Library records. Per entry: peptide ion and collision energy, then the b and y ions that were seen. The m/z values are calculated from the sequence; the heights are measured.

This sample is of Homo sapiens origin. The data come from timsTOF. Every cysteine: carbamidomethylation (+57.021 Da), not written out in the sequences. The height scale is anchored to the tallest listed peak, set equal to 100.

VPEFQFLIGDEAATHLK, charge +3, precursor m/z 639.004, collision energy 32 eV
#1 385.214 = 88 "y(7)^2+"
#2 471.238 = 100 "y(9)^2+"
#3 498.303 = 55 "y(4)"
#4 527.780 = 57 "y(10)^2+"
#5 569.341 = 45 "y(5)"
#6 601.298 = 36 "b(5)"
#7 640.378 = 28 "y(6)"
#8 748.366 = 54 "b(6)"
#9 769.420 = 31 "y(7)"
#10 859.941 = 25 "y(15)^2+"
#11 861.451 = 56 "b(7)"
#12 884.447 = 40 "y(8)"
#13 908.467 = 82 "y(16)^2+"
#14 941.469 = 31 "y(9)"
#15 974.535 = 98 "b(8)"
#16 1054.553 = 57 "y(10)"

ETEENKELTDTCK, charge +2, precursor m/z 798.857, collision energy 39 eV
#1 408.191 = 71 "y(3)"
#2 489.183 = 74 "b(4)"
#3 523.218 = 100 "y(4)"
#4 624.266 = 80 "y(5)"
#5 731.321 = 53 "b(6)"
#6 737.350 = 63 "y(6)"
#7 1189.522 = 31 "b(10)"
#8 1237.573 = 53 "y(10)"

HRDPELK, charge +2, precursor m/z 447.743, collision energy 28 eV
#1 294.167 = 33 "b(2)"
#2 389.239 = 59 "y(3)"
#3 409.194 = 19 "b(3)"
#4 486.292 = 49 "y(4)"
#5 601.319 = 31 "y(5)"
#6 635.290 = 100 "b(5)"
#7 748.374 = 21 "b(6)"
#8 757.420 = 21 "y(6)"

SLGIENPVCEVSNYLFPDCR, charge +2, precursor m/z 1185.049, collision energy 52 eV
#1 258.145 = 50 "b(3)"
#2 335.150 = 42 "y(2)"
#3 450.177 = 29 "y(3)"
#4 500.271 = 39 "b(5)"
#5 547.229 = 100 "y(4)"
#6 614.314 = 15 "b(6)"
#7 694.298 = 53 "y(5)"
#8 807.382 = 75 "y(6)"
#9 970.445 = 22 "y(7)"
#10 970.466 = 29 "b(9)"
#11 1084.488 = 24 "y(8)"
#12 1099.509 = 11 "b(10)"
#13 1171.520 = 40 "y(9)"
#14 1270.589 = 41 "y(10)"
#15 1399.631 = 20 "y(11)"
#16 1399.652 = 26 "b(13)"
#17 1559.662 = 19 "y(12)"

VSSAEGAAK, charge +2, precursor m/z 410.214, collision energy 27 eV
#1 289.187 = 100 "y(3)"
#2 346.208 = 63 "y(4)"
#3 474.219 = 44 "b(5)"
#4 475.251 = 35 "y(5)"
#5 546.288 = 73 "y(6)"
#6 633.320 = 63 "y(7)"
#7 720.352 = 31 "y(8)"

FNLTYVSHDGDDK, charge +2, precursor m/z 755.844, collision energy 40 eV
#1 262.119 = 65 "b(2)"
#2 262.140 = 25 "y(2)"
#3 375.203 = 66 "b(3)"
#4 434.188 = 25 "y(4)"
#5 476.250 = 54 "b(4)"
#6 549.215 = 83 "y(5)"
#7 639.314 = 19 "b(5)"
#8 686.274 = 95 "y(6)"
#9 738.382 = 20 "b(6)"
#10 773.306 = 100 "y(7)"
#11 825.414 = 24 "b(7)"
#12 872.374 = 74 "y(8)"
#13 962.473 = 21 "b(8)"
#14 1035.438 = 67 "y(9)"
#15 1077.500 = 9 "b(9)"
#16 1134.521 = 13 "b(10)"
#17 1136.485 = 65 "y(10)"
#18 1249.548 = 47 "b(11)"
#19 1249.570 = 36 "y(11)"
#20 1363.612 = 4 "y(12)"

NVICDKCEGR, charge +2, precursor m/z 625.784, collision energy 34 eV
#1 214.119 = 13 "b(2)"
#2 232.140 = 11 "y(2)"
#3 327.203 = 24 "b(3)"
#4 361.183 = 10 "y(3)"
#5 487.233 = 10 "b(4)"
#6 521.214 = 35 "y(4)"
#7 602.260 = 12 "b(5)"
#8 649.309 = 34 "y(5)"
#9 730.355 = 22 "b(6)"
#10 764.336 = 43 "y(6)"
#11 890.386 = 14 "b(7)"
#12 924.366 = 100 "y(7)"
#13 1019.428 = 15 "b(8)"
#14 1037.450 = 65 "y(8)"

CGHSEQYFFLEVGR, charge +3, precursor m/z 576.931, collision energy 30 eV
#1 331.209 = 79 "y(3)"
#2 571.193 = 62 "b(5)"
#3 573.336 = 35 "y(5)"
#4 699.252 = 97 "b(6)"
#5 720.404 = 100 "y(6)"
#6 862.315 = 60 "b(7)"
#7 867.472 = 46 "y(7)"
#8 1030.536 = 66 "y(8)"
#9 1156.452 = 24 "b(9)"

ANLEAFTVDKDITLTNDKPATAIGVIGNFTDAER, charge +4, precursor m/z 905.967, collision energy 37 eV
#1 426.696 = 100 "y(7)^2+"
#2 499.251 = 20 "b(5)"
#3 511.749 = 60 "y(9)^2+"
#4 591.273 = 54 "y(5)"
#5 646.320 = 13 "b(6)"
#6 646.336 = 49 "y(12)^2+"
#7 738.342 = 39 "y(6)"
#8 766.404 = 37 "b(14)^2+"
#9 846.436 = 23 "b(8)"
#10 852.385 = 30 "y(7)"
#11 909.406 = 56 "y(8)"
#12 961.463 = 51 "b(9)"
#13 1022.490 = 52 "y(9)"
#14 1089.557 = 48 "b(10)"
#15 1130.079 = 14 "b(21)^2+"
#16 1152.595 = 27 "y(22)^2+"
#17 1178.580 = 35 "y(11)"

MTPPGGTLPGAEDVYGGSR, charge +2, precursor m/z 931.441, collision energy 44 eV
#1 319.172 = 46 "y(3)"
#2 376.194 = 16 "y(4)"
#3 539.257 = 84 "y(5)"
#4 638.326 = 33 "y(6)"
#5 642.292 = 99 "b(7)"
#6 755.376 = 66 "b(8)"
#7 909.450 = 94 "b(10)"
#8 1010.454 = 71 "y(10)"
#9 1107.506 = 100 "y(11)"
#10 1109.530 = 11 "b(12)"
#11 1323.625 = 41 "b(14)"
#12 1532.734 = 76 "y(16)"

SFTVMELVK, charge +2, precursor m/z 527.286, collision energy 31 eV
#1 235.108 = 62 "b(2)"
#2 336.155 = 13 "b(3)"
#3 359.265 = 37 "y(3)"
#4 435.224 = 27 "b(4)"
#5 488.308 = 24 "y(4)"
#6 619.348 = 33 "y(5)"
#7 718.417 = 48 "y(6)"
#8 819.464 = 100 "y(7)"

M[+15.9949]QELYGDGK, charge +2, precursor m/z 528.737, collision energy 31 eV
#1 276.101 = 26 "b(2)"
#2 319.161 = 12 "y(3)"
#3 376.183 = 49 "y(4)"
#4 405.144 = 63 "b(3)"
#5 518.228 = 29 "b(4)"
#6 539.246 = 32 "y(5)"
#7 652.330 = 40 "y(6)"
#8 781.373 = 100 "y(7)"
#9 909.431 = 47 "y(8)"